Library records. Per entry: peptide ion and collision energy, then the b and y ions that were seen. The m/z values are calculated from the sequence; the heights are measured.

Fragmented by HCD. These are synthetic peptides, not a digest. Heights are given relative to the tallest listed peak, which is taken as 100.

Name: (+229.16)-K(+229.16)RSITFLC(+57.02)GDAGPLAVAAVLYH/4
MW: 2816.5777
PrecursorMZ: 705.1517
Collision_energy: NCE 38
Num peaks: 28
156.077 55 y1
319.140 29 y2
432.224 13 y3
435.620 2 b7^3
472.326 2 b4^2
488.964 3 b8^3
507.971 2 b9^3
522.850 3 b5^2
531.293 6 y4
546.313 45 b10^3
569.992 15 b11^3
588.999 22 b12^3
596.384 8 b6^2
602.330 8 y5
621.350 8 b13^3
652.926 11 b7^2
673.367 15 y6
732.942 4 b8^2
761.452 6 b9^2
772.435 9 y7
818.966 75 b10^2
843.472 9 y8
854.484 19 b11^2
882.995 100 b12^2
931.522 4 b13^2
956.556 3 y9
988.064 8 b14^2
1023.582 4 b15^2

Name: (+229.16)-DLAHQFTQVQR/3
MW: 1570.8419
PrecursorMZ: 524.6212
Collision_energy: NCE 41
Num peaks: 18
175.119 19 y1
303.178 6 y2
333.692 12 b4^2
345.197 28 b1
397.722 13 b5^2
402.246 8 y3
458.281 48 b2
471.256 2 b6^2
521.780 1 b7^2
522.273 2 y8^2
529.318 100 b3
614.333 2 y10^2
631.352 24 y5
666.377 18 b4
778.421 27 y6
794.436 1 b5
906.479 12 y7
1043.538 1 y8

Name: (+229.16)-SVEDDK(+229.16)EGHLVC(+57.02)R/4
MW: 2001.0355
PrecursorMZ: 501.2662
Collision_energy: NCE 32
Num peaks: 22
175.119 18 y1
335.150 14 y2
342.684 23 y5^2
371.195 22 y6^2
409.899 21 y8^3
416.271 11 b2
434.218 39 y3
448.241 15 y9^3
485.921 28 b9^3
486.584 10 y10^3
523.616 13 b10^3
545.313 10 b3
547.302 66 y4
566.816 31 b6^2
631.337 46 b7^2
659.848 100 b8^2
660.340 63 b4
684.361 9 y5
728.378 15 b9^2
729.372 14 y10^2
741.382 8 y6
775.367 17 b5

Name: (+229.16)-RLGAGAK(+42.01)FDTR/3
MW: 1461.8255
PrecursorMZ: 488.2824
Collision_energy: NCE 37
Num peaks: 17
175.119 8 y1
193.639 1 b1^2
276.167 76 y2
342.721 1 b5^2
354.687 2 y5^2
378.240 2 b6^2
391.194 3 y3
463.293 19 b7^2
536.827 6 b8^2
538.262 6 y4
594.340 100 b9^2
644.864 2 b10^2
708.367 4 y5
755.473 9 b6
779.405 2 y6
836.426 3 y7
925.578 2 b7